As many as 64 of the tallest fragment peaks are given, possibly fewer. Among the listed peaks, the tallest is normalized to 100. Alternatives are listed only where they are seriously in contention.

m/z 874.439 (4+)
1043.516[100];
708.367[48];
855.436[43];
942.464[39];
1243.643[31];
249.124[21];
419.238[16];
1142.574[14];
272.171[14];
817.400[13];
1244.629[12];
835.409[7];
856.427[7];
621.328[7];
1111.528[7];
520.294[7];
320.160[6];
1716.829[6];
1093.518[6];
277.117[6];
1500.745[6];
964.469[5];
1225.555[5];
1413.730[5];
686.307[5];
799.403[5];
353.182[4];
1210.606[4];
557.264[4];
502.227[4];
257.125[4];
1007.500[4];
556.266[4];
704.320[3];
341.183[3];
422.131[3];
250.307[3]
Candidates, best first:
* TFAAETTLFEVAQQLQSESGITVTSFSTTFPR [confident, 99%]
PTMs: none; Elemental formula: C156H240N38O53; Measured neutral mass: 3493.727 Da; Order not fixed by the main ion series: T1-F2, A4-L8, F9-E10, A12-Q16, S17-E18, G20-I21, P31-R32
Marked peaks: y2+ at 272.17 | y3+ at 419.24 | y4+ at 520.29 | y5+ at 621.33 | y6+ at 708.37 | y7+ at 855.44 | y8+ at 942.46 | y9+ at 1043.52 | y10+ at 1142.57 | y11+ at 1243.64 | y13+ at 1413.73 | y14+ at 1500.75 | y16+ at 1716.83 | b2+ at 249.12 | b3+ at 320.16 | b8+ at 835.41 | b10+ at 1111.53 | b11+ at 1210.61 | b5-H2O+ at 502.23 | b7-H2O+ at 704.32 | b8-H2O+ at 817.40 | b9-H2O+ at 964.47 | b10-H2O+ at 1093.52 | int. QQ at 257.13 | int. FE at 277.12

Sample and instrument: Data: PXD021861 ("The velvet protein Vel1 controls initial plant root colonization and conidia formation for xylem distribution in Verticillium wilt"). The material is from Verticillium dahliae JR2. Experimental condition: strain: JR2; material: mycelium; medium: potato dextrose medium; time: 72 h growth; extract: GFP-Trap affinity pull-down. The protease here was trypsin. Spectra from Q Exactive HF. Note that fragments of known charge are reported as if singly charged.